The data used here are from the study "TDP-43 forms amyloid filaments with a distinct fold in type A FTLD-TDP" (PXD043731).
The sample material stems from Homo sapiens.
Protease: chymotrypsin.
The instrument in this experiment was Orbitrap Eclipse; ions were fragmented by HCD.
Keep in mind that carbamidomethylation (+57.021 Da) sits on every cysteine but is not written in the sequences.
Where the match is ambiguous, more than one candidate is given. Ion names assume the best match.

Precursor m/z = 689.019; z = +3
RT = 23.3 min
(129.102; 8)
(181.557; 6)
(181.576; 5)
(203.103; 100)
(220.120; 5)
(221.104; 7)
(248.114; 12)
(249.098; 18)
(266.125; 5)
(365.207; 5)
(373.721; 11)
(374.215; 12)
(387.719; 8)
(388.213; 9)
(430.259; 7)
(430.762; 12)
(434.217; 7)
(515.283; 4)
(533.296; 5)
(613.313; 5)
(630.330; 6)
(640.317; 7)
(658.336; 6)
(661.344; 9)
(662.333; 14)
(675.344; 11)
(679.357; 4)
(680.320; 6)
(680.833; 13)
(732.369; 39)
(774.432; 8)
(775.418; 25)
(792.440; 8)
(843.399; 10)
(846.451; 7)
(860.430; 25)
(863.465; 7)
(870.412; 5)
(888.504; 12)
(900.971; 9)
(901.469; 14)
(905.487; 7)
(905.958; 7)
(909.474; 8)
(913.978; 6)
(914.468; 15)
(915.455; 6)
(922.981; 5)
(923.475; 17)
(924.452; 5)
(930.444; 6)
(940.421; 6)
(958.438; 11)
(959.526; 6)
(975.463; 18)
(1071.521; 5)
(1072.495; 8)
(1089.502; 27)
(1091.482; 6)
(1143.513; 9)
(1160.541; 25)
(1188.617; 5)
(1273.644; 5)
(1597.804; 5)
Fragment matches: 203.103 (y2), 675.344 (y6), 732.369 (y7), 860.430 (y8), 975.463 (y9), 1089.502 (y10), 1160.541 (y11), 1273.644 (y12), 266.125 (b2), 679.357 (b6), 792.440 (b7), 843.399 (y8-17), 958.438 (y9-17), 1143.513 (y11-17), 1597.804 (y15-17), 248.114 (b2-18), 249.098 (b2-17), 434.217 (b4-17), 533.296 (b5-17), 661.344 (b6-18), 662.333 (b6-17), 774.432 (b7-18), 775.418 (b7-17), 387.719 (b7-18(2+)), 388.213 (b7-17(2+)), 888.504 (b8-17), 959.526 (b9-17), 1188.617 (b11-17), 658.336 (b12-18(2+)), 922.981 (b17-18(2+)), 923.475 (b17-17(2+))
Ranked matches:
1. QHGKVEIIANDQGNRTTPS, probability 99%
Modifications: none
Chemical formula: C85H141N29O31
Monoisotopic mass: 2064.0348 Da
Explained intensity: 65%
Bond coverage: 10 of 18
Measured neutral mass: 2064.035 Da
Termini: one end was not made by the enzyme
Order not shown by the fragments: Q1-H2, G3-E6, N14-T17, P18-S19